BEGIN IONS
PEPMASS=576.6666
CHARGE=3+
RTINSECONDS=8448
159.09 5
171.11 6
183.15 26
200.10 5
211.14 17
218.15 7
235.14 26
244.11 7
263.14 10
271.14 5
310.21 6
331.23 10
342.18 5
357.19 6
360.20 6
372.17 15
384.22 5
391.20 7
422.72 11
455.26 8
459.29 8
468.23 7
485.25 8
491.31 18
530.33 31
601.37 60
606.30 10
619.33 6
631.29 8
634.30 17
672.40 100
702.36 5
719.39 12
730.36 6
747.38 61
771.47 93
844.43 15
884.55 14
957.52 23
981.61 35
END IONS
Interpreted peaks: y2 +AK (218.15); y3 +L (331.23); y4 +Q (459.29); y5 +A (530.33); y6 +A (601.37); y7 +A (672.40); y8 +V (771.47); y9 +I (884.55); y10 +P (981.61); y10^2+ (491.31); b2 +YV (263.14); b3 +Q (391.20); b5 +GW (634.30); b6 +L (747.38); b7 +P (844.43); b8 +I (957.52); b6-17 (730.36); a2 (235.14); a5 (606.30); a6 (719.39); internal VA (171.11); internal LP-28 (183.15); internal AQ (200.10); internal LP (211.14); internal GW (244.11); internal AAQ (271.14); internal PIV (310.21); internal AAAQ (342.18); internal GWL (357.19); internal QGW (372.17); internal AAQL (384.22); internal QGWL (485.25); imm(W) (159.09)
Best match: YVQGWLPIVAAAQLAK - 0.99
Mods: none
Calculated mass: 1726.9770 Da
Matched intensity: 93%
Backbone bonds with an ion: 12 of 15
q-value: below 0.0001
Taxon: [Clostridium] asparagiforme
Residues whose order the peaks leave open: Y1-V2, G4-W5, A15-K16

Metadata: Recorded for this sample: material: cell lysate; treatment: vehicle (DMSO); time: 4 h. Protease: trypsin. The experiment used Orbitrap Fusion as its mass spectrometer.